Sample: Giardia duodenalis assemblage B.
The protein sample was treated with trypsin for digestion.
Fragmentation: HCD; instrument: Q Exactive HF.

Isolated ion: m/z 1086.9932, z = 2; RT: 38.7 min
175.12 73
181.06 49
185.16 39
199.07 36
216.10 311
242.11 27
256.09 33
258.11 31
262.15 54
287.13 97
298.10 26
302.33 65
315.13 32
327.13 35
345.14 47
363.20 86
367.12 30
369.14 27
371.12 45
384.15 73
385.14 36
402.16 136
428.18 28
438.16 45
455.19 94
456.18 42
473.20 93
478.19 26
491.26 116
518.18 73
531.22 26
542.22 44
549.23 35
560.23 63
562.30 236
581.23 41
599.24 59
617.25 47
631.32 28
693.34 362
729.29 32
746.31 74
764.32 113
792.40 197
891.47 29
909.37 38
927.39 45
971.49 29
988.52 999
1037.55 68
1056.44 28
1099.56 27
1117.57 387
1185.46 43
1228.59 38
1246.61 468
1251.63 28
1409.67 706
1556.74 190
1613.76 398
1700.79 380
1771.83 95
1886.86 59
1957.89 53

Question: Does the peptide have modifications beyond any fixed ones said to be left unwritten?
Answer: No, there is none to report.

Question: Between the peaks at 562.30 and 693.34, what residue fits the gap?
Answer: The observed gap, 131.04, agrees with the residue mass of methionine (M), 131.04.

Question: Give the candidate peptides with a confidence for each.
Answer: SQADASGFYEEPVVMAQTSR (99%)

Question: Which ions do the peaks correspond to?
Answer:
- y9, 988.52
- y12, 1409.67
- y11, 1246.61
- y14, 1613.76
- y10, 1117.57
- y15, 1700.79
- y6, 693.34
- b2, 216.10
- y5, 562.30
- y7, 792.40
- y13, 1556.74
- b4, 402.16
- y4, 491.26
- b8, 764.32
- b3, 287.13
- y16, 1771.83
- b5-H2O, 455.19
- b5, 473.20
- y3, 363.20
- b8-H2O, 746.31
- y1, 175.12
- b4-H2O, 384.15
- b6, 560.23
- b7-H2O, 599.24
- y17, 1886.86
- y2, 262.15
- y18, 1957.89
- b7, 617.25
- int. ADAS, 345.14
- b9, 927.39
- b6-H2O, 542.22
- b11, 1185.46
- b5-NH3, 456.18
- y11-H2O, 1228.59
- b9-H2O, 909.37
- b2-NH3, 199.07
- b4-NH3, 385.14
- int. QAD, 315.13
- int. ADA, 258.11
- y8, 891.47
- y10-H2O, 1099.56

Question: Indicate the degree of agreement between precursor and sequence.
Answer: The deviation from the calculated m/z of 1086.9970 is -3.5 ppm.

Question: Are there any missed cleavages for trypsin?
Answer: Count: 0.

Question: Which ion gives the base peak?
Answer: The ion y9 accounts for m/z 988.52: the last 9 residues (PVVMAQTSR), charge 1+.